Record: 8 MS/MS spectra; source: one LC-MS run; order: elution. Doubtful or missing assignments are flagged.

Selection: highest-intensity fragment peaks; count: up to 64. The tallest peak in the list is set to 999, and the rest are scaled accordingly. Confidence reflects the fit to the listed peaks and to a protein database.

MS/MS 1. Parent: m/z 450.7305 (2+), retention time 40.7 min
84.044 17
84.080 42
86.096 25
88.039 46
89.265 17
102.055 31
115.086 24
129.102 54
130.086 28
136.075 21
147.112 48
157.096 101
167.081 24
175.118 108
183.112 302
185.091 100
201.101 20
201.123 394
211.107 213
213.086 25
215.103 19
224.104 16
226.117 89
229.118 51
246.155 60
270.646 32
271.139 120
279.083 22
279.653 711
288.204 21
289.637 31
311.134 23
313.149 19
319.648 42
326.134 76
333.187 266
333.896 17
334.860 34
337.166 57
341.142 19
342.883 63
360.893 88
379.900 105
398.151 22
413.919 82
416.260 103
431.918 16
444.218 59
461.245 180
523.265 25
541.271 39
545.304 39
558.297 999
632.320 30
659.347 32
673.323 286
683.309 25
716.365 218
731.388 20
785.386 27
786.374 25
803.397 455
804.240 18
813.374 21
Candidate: PSGNEGAIR
Match probability: 90%
What each peak is:
- y_1, 175.118
- y_2, 288.204
- y_4, 416.260
- y_5, 545.304
- y_6, 659.347
- y_7, 716.365
- y_8, 803.397
- b_2, 185.091
- y_8-H2O, 785.386
- y_8-NH3, 786.374
- b_2-H2O, 167.081
- b_3-H2O, 224.104
- a_2, 157.096
- imm. E-H2O, 84.044
- imm. L/I, 86.096
- imm. E, 102.055
Likely interfering peptide: EVDPQSAR (2+, m/z 451.22): b_2 229.118, y_2 246.155, y_3 333.187, y_4 461.245, y_5 558.297, y_6 673.323

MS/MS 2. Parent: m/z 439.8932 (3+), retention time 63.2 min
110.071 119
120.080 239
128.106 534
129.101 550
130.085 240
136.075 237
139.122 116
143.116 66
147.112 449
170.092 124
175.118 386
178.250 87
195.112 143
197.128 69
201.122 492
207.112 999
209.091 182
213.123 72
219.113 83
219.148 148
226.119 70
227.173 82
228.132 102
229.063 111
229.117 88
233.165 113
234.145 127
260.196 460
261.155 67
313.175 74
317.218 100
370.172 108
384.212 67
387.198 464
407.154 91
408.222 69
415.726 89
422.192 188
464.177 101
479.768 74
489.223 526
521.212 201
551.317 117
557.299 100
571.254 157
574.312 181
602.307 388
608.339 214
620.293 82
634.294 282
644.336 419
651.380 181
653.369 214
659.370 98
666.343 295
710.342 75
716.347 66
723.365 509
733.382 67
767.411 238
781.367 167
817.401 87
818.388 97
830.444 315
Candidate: NMNKPC[+71.0371]ALDLK
Match probability: 90%
What each peak is:
- y_1, 147.112
- y_2, 260.196
- y_6, 733.382
- y_7, 830.444
- y_7++, 415.726
- y_8++, 479.768
- y_10++, 602.307
- y_1-H2O, 129.101
- y_1-NH3, 130.085
- y_6-NH3, 716.347
- b_2-NH3, 229.063

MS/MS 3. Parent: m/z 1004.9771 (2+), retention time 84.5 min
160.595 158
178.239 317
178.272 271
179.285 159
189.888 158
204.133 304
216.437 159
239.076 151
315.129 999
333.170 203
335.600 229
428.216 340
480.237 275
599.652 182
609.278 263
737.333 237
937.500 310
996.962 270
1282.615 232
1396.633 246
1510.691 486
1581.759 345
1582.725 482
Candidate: ADQLANDTENSLKEFEGK
Match probability: 70%
Other contenders: ADQLANDTENSIKEFEGK 15%
Mass alone cannot separate the I and L versions.
What each peak is, taking the likeliest candidate:
- y_2, 204.133
- y_4, 480.237
- y_5, 609.278
- y_8, 937.500
- y_12, 1396.633
- y_13, 1510.691
- y_14, 1581.759
- b_3, 315.129
- b_4, 428.216

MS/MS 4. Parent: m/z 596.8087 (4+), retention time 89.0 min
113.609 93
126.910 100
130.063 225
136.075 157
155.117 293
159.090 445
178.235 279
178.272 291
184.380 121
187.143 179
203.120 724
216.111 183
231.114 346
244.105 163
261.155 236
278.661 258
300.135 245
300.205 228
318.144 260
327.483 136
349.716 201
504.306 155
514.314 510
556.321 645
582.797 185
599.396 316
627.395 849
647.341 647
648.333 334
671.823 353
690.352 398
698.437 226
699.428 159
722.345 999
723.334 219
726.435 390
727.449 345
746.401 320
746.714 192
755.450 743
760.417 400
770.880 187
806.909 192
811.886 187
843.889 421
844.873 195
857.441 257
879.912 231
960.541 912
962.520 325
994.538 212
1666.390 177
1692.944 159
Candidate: IRPFLAGWTNM(+15.99)SHMGLPQGVR
Match probability: 45%
Other contenders: IRPFLAGWTNMSHM(+15.99)GLPQGVR 40%
Positional isomers that this scan does not fully resolve.
What each peak is, taking the likeliest candidate:
- y_5, 556.321
- y_5++, 278.661
- y_7, 726.435
- y_9, 994.538
- y_12++, 671.823
- y_13++, 722.345
- y_15++, 843.889
- b_4, 514.314
- b_5, 627.395
- b_6, 698.437
- b_6++, 349.716
- b_7, 755.450
- imm. W, 159.090

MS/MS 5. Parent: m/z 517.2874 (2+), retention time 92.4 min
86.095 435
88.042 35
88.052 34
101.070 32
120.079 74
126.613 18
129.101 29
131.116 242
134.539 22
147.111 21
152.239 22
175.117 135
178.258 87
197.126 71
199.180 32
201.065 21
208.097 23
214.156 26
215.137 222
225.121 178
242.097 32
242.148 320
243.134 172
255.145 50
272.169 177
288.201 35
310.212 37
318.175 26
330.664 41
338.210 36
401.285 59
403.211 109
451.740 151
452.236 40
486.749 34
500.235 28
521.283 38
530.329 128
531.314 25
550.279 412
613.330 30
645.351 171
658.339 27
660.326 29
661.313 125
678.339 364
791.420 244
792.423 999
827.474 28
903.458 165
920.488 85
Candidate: LQFDEILR
Match probability: 99%
What each peak is:
- y_1, 175.117
- y_2, 288.201
- y_3, 401.285
- y_4, 530.329
- y_5, 645.351
- y_6, 792.423
- y_7, 920.488
- b_2, 242.148
- y_7-NH3, 903.458
- y_7-H2O++, 451.740
- y_7-NH3++, 452.236
- b_2-NH3, 225.121
- a_2, 214.156
- int(EI-CO), 215.137
- int(EI), 243.134
- imm. L/I, 86.095
- imm. Q, 101.070
- imm. F, 120.079

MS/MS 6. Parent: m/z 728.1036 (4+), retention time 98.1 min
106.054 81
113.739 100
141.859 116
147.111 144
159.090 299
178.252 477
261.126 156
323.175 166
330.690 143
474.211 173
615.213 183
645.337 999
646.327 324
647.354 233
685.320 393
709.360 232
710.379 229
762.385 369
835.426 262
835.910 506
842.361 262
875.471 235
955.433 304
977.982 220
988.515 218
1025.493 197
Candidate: TM(+15.99)NHNDLIWVHDYHLM(+15.99)LVPEMLR
Match probability: 60%
What each peak is:
- y_5, 645.337
- y_5++, 323.175
- y_11++, 709.360
- y_13++, 835.426
- y_15++, 977.982
- b_7, 842.361
- b_8, 955.433
- imm. W, 159.090

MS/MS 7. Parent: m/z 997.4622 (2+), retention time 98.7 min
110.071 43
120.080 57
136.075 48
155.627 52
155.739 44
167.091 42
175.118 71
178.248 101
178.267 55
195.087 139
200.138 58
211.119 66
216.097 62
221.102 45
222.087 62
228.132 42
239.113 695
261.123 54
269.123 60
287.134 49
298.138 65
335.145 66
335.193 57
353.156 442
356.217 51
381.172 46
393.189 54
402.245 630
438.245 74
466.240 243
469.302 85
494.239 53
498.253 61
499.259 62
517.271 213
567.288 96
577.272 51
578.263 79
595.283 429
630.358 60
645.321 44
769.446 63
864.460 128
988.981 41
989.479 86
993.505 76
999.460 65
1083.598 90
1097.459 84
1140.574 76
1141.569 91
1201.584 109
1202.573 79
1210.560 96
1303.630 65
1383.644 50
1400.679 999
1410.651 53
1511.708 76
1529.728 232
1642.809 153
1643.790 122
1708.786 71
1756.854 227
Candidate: QSAPAETVIC[+71.0371]DYFYTSK
Match probability: 90%
What each peak is:
- y_3, 335.193
- y_4, 498.253
- y_5, 645.321
- y_8, 1097.459
- y_11, 1410.651
- b_2, 216.097
- b_3, 287.134
- b_3-H2O, 269.123
- imm. F, 120.080
- imm. Y, 136.075

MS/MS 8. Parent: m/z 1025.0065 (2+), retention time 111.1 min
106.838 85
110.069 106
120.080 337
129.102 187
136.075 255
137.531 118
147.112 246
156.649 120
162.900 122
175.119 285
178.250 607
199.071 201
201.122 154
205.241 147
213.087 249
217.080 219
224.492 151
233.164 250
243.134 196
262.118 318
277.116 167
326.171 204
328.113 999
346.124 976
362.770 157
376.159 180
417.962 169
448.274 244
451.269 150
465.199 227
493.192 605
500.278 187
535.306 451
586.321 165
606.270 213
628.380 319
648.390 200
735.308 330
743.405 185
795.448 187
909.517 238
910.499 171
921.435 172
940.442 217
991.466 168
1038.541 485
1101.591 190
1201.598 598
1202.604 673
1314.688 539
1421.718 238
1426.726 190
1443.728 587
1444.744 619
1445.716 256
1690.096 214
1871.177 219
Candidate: DTEFIELYENFLSTTVK
Match probability: 99%
What each peak is:
- y_1, 147.112
- y_4, 448.274
- y_5, 535.306
- y_6, 648.390
- y_7, 795.448
- y_8, 909.517
- y_9, 1038.541
- y_10, 1201.598
- y_11, 1314.688
- y_12, 1443.728
- b_2, 217.080
- b_3, 346.124
- b_4, 493.192
- b_5, 606.270
- b_6, 735.308
- y_1-H2O, 129.102
- y_12-NH3, 1426.726
- b_2-H2O, 199.071
- b_3-H2O, 328.113
- int(LS), 201.122
- int(IE), 243.134
- int(NF), 262.118
- int(EF), 277.116
- imm. F, 120.080
- imm. Y, 136.075
- y_10 13C, 1202.604

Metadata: Sample conditions: organism: Saccharomyces cerevisiae. Proteolytic enzyme: trypsin. Acquired with HCD fragmentation.